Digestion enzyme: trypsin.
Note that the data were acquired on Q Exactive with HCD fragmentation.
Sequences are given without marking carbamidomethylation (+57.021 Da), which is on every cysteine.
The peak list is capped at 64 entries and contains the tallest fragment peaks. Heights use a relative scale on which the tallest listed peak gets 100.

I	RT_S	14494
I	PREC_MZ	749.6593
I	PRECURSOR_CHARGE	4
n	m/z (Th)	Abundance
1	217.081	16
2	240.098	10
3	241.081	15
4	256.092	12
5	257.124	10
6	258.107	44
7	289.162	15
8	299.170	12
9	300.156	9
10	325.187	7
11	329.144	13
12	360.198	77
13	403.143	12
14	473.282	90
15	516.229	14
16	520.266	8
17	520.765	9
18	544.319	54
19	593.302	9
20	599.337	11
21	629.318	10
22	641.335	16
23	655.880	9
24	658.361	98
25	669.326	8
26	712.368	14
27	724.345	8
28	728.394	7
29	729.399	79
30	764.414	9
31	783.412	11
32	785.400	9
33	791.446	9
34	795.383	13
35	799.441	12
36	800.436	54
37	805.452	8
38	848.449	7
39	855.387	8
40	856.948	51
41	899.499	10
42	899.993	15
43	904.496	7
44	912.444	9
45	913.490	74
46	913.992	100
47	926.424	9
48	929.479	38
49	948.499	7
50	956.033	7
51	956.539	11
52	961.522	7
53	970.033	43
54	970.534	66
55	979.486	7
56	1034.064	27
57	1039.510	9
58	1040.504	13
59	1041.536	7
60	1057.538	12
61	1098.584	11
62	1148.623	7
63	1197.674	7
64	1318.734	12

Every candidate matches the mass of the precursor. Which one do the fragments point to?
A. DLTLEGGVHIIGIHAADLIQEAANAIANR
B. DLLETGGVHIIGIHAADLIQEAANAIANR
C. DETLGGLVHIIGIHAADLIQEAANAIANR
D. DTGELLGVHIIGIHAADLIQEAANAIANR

Answer: D (DTGELLGVHIIGIHAADLIQEAANAIANR).

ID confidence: 90%
Fragment ions:
217.081 b2
240.098 internal-QE-18
256.092 b3-18
257.124 internal-AAN
258.107 internal-QE
289.162 y2
299.170 internal-NAI
300.156 internal-GEL
329.144 internal-QEA
360.198 y3
403.143 b4
473.282 y4
516.229 b5
520.266 y10-18^2
520.765 y10-18^2 M+1
544.319 y5
629.318 b6
641.335 y6-17
658.361 y6
712.368 y7-17
728.394 b14^2
729.399 y7
783.412 y8-17
785.400 b8
799.441 b16^2
800.436 y8
856.948 b17^2
912.444 y9-17
913.490 b18^2
913.992 b18^2 M+1
929.479 y9
970.033 b19^2
970.534 b19^2 M+1
1034.064 b20^2
1040.504 y10-17
1057.538 y10
1098.584 b21^2
1148.623 b11
1318.734 b13